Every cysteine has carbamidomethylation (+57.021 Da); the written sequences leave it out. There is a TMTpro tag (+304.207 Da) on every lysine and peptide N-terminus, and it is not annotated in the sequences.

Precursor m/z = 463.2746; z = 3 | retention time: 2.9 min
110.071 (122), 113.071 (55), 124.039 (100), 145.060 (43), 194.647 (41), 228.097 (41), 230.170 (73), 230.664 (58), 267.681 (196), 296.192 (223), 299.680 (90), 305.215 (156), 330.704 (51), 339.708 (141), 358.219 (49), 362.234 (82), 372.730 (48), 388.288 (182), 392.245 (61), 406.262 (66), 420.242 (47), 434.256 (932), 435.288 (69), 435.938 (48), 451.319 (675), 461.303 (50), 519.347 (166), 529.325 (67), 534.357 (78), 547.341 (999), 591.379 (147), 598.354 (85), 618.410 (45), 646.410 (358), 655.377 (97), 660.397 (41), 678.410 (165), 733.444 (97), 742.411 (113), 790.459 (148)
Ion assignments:
451.319  y1
598.354  y2
299.680  y2^2+
655.377  y3
742.411  y4
434.256  b1
547.341  b2
646.410  b3
733.444  b4
790.459  b5
534.357  y2-CH4SO
267.681  y2-CH4SO^2+
591.379  y3-CH4SO
678.410  y4-CH4SO
529.325  b2-H2O
406.262  a1
519.347  a2
618.410  a3
145.060  int. SG
305.215  whole tag
Top hit: EIVSGM(+15.99)K (99%)
Formula: C48[13C]14H108N10[15N]4O18S
Error: -1.3 ppm
Source protein: Rho GDP-dissociation inhibitor 1 (ARHGDIA, P52565)
Neutral mass: 1386.802 Da

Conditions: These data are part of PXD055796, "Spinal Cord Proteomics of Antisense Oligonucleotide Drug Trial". The analysed material came from Homo sapiens. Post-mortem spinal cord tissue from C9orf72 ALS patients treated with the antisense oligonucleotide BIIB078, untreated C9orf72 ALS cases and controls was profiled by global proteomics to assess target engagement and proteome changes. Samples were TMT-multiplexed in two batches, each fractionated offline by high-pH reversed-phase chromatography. Sample details: run type: fraction series; material: spinal cord tissue; extract: high-pH reversed-phase peptide fraction; fraction: 87. The enzyme used for digestion was trypsin. Which instrument and fragmentation? Orbitrap Astral and HCD.